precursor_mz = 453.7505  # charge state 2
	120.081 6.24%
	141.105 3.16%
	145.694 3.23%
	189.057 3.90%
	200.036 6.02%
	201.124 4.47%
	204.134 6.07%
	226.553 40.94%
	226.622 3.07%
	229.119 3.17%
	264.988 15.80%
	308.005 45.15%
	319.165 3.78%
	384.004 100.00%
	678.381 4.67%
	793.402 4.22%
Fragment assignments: 204.134 y2+ +GK, 319.165 y3+ +D, 678.381 y6+ +FLV, 793.402 y7+ +D, 229.119 b2+ +ID, 201.124 a2+, 120.081 imm F
Ranking:
1) IDFLVDGK	0.90
Modified residues: none | Calculated mass: 905.4858 Da | Precursor mass error: +0.7 ppm | Matched intensity: 13% | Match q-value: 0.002 | Residues whose order the peaks leave open: F3-V5, G7-K8

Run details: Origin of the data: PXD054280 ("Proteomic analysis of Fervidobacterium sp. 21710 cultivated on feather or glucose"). The sample: organism: Fervidobacterium sp; strain: DSM 21710; genome: CP126500. The protein sample was treated with trypsin for digestion. Acquired on Orbitrap Exploris 480.